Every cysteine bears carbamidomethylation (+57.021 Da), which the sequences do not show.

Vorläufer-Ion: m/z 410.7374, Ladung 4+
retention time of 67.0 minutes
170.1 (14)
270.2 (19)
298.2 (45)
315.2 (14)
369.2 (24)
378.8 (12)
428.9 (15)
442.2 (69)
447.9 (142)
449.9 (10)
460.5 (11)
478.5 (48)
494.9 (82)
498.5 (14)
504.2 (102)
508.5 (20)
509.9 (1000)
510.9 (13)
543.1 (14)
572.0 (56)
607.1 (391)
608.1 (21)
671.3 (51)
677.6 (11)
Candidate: IWKAGEVVRSLRPE
Reliability: 99%
PTMs: none | Chemical formula: C74H122N22O20 | Calculated monoisotopic mass: 1638.9206 Da | Precursor error: -0.0 ppm | Share of listed intensity explained: 74% | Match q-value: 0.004 | Observed mass: 1638.920 Da
Assignments: 509.9 = y(13)(3+), 607.1 = y(11)(2+), 447.9 = y(12)(3+), 671.3 = y(12)(2+), 478.5 = y(8)(2+)

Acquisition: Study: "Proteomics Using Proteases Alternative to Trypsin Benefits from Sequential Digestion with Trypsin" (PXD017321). Sample organism: Schizosaccharomyces pombe OY26. Measured on LTQ Orbitrap Elite (CID). Fragment m/z values are accurate only to about 0.5.